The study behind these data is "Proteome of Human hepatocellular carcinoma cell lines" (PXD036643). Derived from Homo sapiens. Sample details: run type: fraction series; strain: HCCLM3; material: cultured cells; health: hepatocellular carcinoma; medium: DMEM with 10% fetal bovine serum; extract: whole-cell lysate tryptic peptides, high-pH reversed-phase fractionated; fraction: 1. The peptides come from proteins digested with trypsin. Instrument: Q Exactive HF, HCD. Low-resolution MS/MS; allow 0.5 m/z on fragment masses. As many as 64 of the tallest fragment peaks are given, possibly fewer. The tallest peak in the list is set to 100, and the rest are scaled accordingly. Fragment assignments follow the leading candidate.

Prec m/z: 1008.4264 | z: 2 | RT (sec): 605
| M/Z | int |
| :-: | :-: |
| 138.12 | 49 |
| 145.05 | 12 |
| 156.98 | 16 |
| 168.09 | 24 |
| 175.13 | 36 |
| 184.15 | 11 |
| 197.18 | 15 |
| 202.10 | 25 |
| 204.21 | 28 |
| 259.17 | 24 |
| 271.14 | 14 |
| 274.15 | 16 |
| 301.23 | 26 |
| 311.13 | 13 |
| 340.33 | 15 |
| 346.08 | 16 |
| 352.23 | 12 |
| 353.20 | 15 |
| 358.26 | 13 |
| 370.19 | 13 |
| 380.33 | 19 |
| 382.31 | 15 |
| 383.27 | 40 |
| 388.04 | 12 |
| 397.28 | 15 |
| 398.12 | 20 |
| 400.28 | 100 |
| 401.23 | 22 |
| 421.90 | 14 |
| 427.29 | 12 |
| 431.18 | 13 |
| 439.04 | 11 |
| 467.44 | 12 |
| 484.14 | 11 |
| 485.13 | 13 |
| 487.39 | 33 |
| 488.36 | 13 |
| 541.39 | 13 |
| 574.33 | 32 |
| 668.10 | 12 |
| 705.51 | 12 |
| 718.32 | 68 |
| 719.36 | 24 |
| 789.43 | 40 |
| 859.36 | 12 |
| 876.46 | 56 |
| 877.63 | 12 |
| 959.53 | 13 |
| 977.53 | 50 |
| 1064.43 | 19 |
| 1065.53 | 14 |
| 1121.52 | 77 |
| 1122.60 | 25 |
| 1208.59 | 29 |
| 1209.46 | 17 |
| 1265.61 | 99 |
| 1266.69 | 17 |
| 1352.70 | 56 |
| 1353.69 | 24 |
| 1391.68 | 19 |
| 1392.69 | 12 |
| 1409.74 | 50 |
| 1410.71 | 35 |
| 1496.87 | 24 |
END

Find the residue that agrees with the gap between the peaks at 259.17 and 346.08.
Gap 86.91: serine (S), residue mass 87.03.

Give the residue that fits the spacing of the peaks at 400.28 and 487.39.
Spacing 87.11 -> serine (S), residue mass 87.03.

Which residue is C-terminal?
Arginine, written R.

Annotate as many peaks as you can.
{"y1 +R": 175.13, "y4 +PGA": 400.28, "y5 +S": 487.39, "y6 +S": 574.33, "y8 +GS": 718.32, "y9 +A": 789.43, "y10 +S": 876.46, "y11 +T": 977.53, "y12 +S": 1064.43, "y13 +G": 1121.52, "y14 +S": 1208.59, "y15 +G": 1265.61, "y16 +S": 1352.70, "y17 +G": 1409.74, "y17²⁺": 705.51, "b2 +SG": 145.05, "b3 +N": 259.17, "b4 +S": 346.08, "y4-H2O": 382.31, "y4-NH3": 383.27, "y10-NH3": 859.36, "y11-H2O": 959.53, "y17-H2O": 1391.68, "y4 13C": 401.23, "y5 13C": 488.36, "y8 13C": 719.36, "y10 13C": 877.63, "y12 13C": 1065.53, "y13 13C": 1122.60, "y15 13C": 1266.69, "y16 13C": 1353.69, "y17 13C": 1410.71}

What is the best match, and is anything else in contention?
SGNSSSSGSGSGSTSAGSSSPGAR (near certain, 99%)

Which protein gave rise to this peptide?
Aspartyl/asparaginyl beta-hydroxylase (ASPH, Q12797), residues 10 to 33.